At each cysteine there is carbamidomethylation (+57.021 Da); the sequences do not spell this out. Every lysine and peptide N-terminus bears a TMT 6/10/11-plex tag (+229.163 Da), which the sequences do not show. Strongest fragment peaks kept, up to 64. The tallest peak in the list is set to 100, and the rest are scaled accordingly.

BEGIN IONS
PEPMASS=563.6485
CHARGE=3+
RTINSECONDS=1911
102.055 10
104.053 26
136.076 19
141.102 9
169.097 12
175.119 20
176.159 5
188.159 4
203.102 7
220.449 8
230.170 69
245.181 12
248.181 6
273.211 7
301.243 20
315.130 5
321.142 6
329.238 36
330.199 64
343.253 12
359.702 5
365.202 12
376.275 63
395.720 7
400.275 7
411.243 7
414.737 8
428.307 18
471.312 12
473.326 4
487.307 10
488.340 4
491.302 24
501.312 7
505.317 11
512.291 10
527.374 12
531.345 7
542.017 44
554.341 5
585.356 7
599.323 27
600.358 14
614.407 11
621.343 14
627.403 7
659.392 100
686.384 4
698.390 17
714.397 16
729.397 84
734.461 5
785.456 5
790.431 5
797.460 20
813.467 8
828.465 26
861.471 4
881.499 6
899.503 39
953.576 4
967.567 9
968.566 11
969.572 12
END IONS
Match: AVAEEVAMPADK
Match confidence: 98%
Modified residues: only the fixed ones | Elemental formula: C68[13C]8H127N15[15N]2O23S | Calculated mass: 1687.9221 Da | Error: +1.0 ppm | Bond coverage: 9 of 11 | Order not shown by the fragments: A1-V2, P9-A10
Fragment assignments: 376.275 y1, 491.302 y2, 659.392 y4, 330.199 y4++, 790.431 y5, 395.720 y5++, 861.471 y6, 400.275 b2, 471.312 b3, 600.358 b4, 729.397 b5, 828.465 b6, 899.503 b7, 881.499 b7-H2O, 273.211 a1, 141.102 PA-CO internal, 169.097 PA internal, 102.055 immonium E, 104.053 immonium M, 230.170 whole tag

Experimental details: The analysed material came from Oceanidesulfovibrio marinus. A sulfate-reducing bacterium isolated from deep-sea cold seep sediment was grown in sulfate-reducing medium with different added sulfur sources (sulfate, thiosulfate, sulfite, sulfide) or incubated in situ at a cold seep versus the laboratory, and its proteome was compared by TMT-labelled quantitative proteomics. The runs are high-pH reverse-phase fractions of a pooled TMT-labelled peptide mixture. Recorded for this sample: run type: fraction series; strain: CS1; material: cells. Proteolysis was carried out with trypsin. Precursors were fragmented using HCD; instrument: Q Exactive Plus.